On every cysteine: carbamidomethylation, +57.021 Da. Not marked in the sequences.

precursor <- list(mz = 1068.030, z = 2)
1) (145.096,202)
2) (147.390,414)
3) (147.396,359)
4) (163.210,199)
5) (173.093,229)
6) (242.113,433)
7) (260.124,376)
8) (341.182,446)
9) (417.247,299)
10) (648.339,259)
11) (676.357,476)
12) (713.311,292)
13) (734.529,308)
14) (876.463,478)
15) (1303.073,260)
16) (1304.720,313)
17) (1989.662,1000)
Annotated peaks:
417.247,y4
676.357,y6
876.463,y8
173.093,b2
260.124,b3
242.113,b3-H2O
341.182,b4-H2O
145.096,a2
Sequences that fit: {"TASVVEDESDLLSLMQNVGK": "very likely"}
Bond coverage: 5 of 19
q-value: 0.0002
Protein match: Microtubule-associated protein futsch-like (LOC113493773, A0A7E5VH64)
Species: Trichoplusia ni
Residues the ladder does not order: T1-A2, V4-L12, S13-L14, M15-Q16, N17-K20

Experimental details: The study covers Spodoptera frugiperda and Trichoplusia ni. Experimental condition: strain: High Five; material: cells; extract: tryptic peptides, high pH reversed-phase prefractionated; method: MaxQuant Andromeda peak list, HCD FTMS. For digestion, trypsin was used. The peak lists were processed by MaxQuant, which moves fragments of known charge to their 1+ m/z.